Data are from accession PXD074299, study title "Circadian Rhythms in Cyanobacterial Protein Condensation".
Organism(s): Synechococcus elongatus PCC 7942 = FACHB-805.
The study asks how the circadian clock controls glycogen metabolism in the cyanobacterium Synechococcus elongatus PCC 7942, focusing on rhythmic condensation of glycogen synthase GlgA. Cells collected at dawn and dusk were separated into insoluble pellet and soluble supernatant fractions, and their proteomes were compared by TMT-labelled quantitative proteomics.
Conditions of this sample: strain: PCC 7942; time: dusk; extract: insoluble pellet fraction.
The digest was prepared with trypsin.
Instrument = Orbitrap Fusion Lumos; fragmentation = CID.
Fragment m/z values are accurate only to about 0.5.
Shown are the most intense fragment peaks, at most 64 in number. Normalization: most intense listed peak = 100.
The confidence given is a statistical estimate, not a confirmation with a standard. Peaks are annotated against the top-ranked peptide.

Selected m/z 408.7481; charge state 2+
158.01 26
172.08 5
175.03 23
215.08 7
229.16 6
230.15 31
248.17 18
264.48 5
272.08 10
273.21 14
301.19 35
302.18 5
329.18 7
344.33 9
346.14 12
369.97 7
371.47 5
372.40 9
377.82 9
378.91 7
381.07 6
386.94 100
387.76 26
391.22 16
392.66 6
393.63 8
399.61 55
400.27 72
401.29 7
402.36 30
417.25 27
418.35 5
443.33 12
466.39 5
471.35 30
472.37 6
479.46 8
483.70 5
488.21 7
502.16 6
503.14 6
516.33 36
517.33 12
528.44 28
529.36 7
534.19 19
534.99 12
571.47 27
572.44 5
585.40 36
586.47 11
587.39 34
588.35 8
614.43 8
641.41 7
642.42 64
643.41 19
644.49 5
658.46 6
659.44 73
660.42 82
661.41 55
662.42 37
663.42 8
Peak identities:
mz,ion
642.42,b6+
399.61,precursor-H2O++
516.33,y6+
585.40,b5+
301.19,b1+
471.35,b3+
528.44,b4+
417.25,y5+
175.03,y1+
643.41,b6+ isotope
273.21,a1+
443.33,a3+
346.14,y4+
517.33,y6+ isotope
586.47,b5+ isotope
372.40,a2+
614.43,a6+
529.36,b4+ isotope
215.08,y2-NH3+
329.18,y4-NH3+
472.37,b3+ isotope
418.35,y5+ isotope
ID: (+229.16)-AVAGGGR
Confidence in the match: 99%
Runners-up: none close
Modified residues: a TMT 6/10/11-plex tag on the N-terminus; Calculated monoisotopic mass: 815.4816 Da; Mass error: +0.0 ppm; Cleavages seen: 6 of 6; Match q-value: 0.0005; Measured neutral mass: 815.482 Da; Stretches of unproven order: none